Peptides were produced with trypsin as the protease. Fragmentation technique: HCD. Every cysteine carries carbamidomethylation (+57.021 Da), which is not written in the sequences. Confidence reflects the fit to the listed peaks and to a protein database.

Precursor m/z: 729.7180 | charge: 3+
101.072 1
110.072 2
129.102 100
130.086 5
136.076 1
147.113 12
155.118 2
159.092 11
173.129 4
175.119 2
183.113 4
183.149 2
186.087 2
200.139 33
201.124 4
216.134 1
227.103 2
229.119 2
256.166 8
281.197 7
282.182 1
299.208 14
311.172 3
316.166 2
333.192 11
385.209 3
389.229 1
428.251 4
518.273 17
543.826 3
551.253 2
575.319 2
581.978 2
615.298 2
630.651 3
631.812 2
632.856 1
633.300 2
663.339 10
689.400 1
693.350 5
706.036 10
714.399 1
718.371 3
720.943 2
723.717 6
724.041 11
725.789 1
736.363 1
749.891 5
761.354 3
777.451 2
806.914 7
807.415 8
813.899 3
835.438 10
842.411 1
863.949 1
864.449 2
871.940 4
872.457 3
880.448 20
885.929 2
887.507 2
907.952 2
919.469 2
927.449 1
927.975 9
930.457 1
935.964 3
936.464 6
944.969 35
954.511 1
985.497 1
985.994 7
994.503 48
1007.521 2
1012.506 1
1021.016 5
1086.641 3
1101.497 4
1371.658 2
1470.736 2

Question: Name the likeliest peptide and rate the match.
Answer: AKVEFNIRKPNEGADGQWK
Probability correct: 0.99

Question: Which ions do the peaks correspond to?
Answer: imm. Q = 101.072, y1-H2O = 129.102, y1-NH3 = 130.086, y1 = 147.113, imm. W = 159.092, b2-NH3 = 183.113, internal GQ = 186.087, b2 = 200.139, internal VE-CO = 201.124, internal VE = 229.119, b3-H2O = 281.197, b3-NH3 = 282.182, b3 = 299.208, y2-NH3 = 316.166, y2 = 333.192, b4 = 428.251, y4 = 518.273, b9²⁺ = 543.826, y10²⁺ = 551.253, b5 = 575.319, y11²⁺ = 615.298, y5 = 633.300, y17³⁺ = 663.339, y12²⁺ = 693.350, y18³⁺ = 706.036, p-H2O³⁺ = 723.717, p-NH3³⁺ = 724.041, y13²⁺ = 749.891, y7 = 761.354, y14²⁺ = 806.914, y14²⁺ iso1 = 807.415, b15²⁺ = 835.438, b16²⁺ = 863.949, b16²⁺ iso1 = 864.449, y15-NH3²⁺ = 871.940, y15²⁺ = 880.448, b17-NH3²⁺ = 919.469, b17²⁺ = 927.975, y16-H2O²⁺ = 935.964, y16-NH3²⁺ = 936.464, y16²⁺ = 944.969, y17-H2O²⁺ = 985.497, y17-NH3²⁺ = 985.994, y17²⁺ = 994.503, b18-NH3²⁺ = 1012.506, b18²⁺ = 1021.016, b9 = 1086.641, y10 = 1101.497